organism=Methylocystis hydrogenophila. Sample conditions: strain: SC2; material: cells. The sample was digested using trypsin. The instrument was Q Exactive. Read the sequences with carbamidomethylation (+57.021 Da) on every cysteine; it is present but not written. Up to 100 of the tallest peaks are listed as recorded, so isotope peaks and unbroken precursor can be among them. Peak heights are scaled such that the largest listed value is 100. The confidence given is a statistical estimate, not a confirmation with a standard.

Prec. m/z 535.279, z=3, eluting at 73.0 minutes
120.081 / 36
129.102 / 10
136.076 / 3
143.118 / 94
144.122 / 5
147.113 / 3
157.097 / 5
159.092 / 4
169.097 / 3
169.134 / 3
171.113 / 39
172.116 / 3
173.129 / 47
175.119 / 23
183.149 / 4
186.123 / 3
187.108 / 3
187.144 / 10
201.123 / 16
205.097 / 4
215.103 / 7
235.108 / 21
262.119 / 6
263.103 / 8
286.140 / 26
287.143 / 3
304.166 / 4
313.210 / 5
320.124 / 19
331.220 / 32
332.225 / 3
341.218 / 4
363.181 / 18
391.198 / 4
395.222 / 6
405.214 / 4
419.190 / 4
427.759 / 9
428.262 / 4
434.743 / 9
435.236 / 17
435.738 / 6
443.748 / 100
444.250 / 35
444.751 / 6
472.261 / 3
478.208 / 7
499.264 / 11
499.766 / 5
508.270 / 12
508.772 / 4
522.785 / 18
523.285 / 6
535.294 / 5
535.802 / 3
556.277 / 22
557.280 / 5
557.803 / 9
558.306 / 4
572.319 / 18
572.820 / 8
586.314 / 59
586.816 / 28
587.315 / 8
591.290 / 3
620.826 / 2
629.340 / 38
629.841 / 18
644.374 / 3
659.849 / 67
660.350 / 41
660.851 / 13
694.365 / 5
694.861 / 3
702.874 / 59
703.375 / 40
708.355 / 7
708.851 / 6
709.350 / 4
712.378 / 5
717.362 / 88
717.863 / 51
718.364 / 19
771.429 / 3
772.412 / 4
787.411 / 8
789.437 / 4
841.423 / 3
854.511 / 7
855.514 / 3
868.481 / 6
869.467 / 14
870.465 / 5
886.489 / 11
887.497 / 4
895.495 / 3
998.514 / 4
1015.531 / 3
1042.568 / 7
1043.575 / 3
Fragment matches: 175.12 -> y(1) | 331.22 -> y(2) | 789.44 -> y(6) | 395.22 -> y(6)++ | 886.49 -> y(7) | 443.75 -> y(7)++ | 1015.53 -> y(8) | 508.27 -> y(8)++ | 557.80 -> y(9)++ | 586.31 -> y(10)++ | 659.85 -> y(11)++ | 717.36 -> y(12)++ | 171.11 -> b(2) | 286.14 -> b(3) | 313.21 -> y(2)-H2O | 771.43 -> y(6)-H2O | 772.41 -> y(6)-NH3 | 868.48 -> y(7)-H2O | 869.47 -> y(7)-NH3 | 434.74 -> y(7)-H2O++ | 435.24 -> y(7)-NH3++ | 998.51 -> y(8)-NH3 | 499.26 -> y(8)-H2O++ | 708.36 -> y(12)-H2O++ | 143.12 -> a(2) | 129.10 -> internal-GV-CO | 157.10 -> internal-GV | 187.11 -> internal-VD-CO | 205.10 -> internal-FG | 215.10 -> internal-VD | 235.11 -> internal-DF-CO | 263.10 -> internal-DF | 304.17 -> internal-FGV | 320.12 -> internal-DFG | 419.19 -> internal-VDFG | 556.28 -> internal-PPVFD | 712.38 -> internal-PPVFDR | 120.08 -> imm(F) | 144.12 -> a(2) 13C | 172.12 -> b(2) 13C | 287.14 -> b(3) 13C | 332.23 -> y(2) 13C | 435.74 -> y(7)-NH3++ 13C | 444.25 -> y(7)++ 13C | 444.75 -> y(7)++ 13C2 | 499.77 -> y(8)-H2O++ 13C | 508.77 -> y(8)++ 13C | 557.28 -> internal-PPVFD 13C | 558.31 -> y(9)++ 13C | 586.82 -> y(10)++ 13C | 587.32 -> y(10)++ 13C2 | 660.35 -> y(11)++ 13C | 660.85 -> y(11)++ 13C2 | 708.85 -> y(12)-H2O++ 13C | 709.35 -> y(12)-H2O++ 13C2 | 717.86 -> y(12)++ 13C | 718.36 -> y(12)++ 13C2 | 870.47 -> y(7)-NH3 13C | 887.50 -> y(7) 13C
Best match: AVDFGVEPPVFDRR (0.99)
Modifications: none; Chemical formula: C73H110N20O21; Monoisotopic mass: 1602.8154 Da; Matched intensity: 72%; Bonds covered: 9 of 13; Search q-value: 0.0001; Protein match: Lon protease (lon, A0ABX6ELR3); Location: 653-666; Neutral mass: 1602.815 Da; Order taken from the database: A1-V2, P9-D12